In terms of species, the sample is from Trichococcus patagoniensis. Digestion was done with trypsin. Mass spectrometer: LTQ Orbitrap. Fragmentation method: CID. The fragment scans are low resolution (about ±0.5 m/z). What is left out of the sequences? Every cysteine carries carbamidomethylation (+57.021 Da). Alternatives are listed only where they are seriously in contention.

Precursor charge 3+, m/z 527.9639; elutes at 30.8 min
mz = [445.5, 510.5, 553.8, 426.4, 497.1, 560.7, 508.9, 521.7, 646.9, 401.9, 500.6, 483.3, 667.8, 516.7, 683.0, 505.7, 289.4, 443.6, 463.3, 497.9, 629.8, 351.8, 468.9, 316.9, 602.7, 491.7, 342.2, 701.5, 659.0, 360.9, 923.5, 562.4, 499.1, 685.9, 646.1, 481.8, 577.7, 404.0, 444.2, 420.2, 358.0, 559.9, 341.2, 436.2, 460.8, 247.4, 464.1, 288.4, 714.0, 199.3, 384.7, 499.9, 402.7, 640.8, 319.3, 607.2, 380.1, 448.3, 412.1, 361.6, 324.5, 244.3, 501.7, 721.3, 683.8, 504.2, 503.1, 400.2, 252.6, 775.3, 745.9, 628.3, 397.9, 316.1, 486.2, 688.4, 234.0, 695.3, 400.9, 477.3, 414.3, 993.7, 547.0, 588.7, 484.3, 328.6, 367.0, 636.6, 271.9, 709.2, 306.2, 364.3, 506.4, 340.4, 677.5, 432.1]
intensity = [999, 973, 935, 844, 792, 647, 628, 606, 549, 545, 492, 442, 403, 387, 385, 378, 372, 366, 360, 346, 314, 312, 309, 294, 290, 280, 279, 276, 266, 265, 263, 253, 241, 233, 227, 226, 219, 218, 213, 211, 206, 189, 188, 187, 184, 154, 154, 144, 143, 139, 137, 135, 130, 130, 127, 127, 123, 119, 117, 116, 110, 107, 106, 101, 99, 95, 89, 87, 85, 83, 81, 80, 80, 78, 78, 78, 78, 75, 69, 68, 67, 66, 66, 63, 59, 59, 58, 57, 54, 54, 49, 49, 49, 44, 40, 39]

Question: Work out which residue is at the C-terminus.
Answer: Lysine, K.

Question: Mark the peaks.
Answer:
ion	m/z
y(8)++	412.1
y(9)++	468.9
y(10)	993.7
y(10)++	497.1
y(11)++	553.8
y(12)++	602.7
b(6)	646.1
b(7)++	380.1
b(9)++	477.3
b(11)++	562.4
b(13)++	683.0
b(6)-H2O	628.3

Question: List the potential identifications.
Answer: QSYPLGLGHAVLQAK [high]

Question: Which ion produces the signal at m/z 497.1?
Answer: The peak at m/z 497.1 is assigned to y(10)++, which represents the last 10 residues (GLGHAVLQAK), charge 2+.

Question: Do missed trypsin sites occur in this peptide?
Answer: Missed cleavages: none.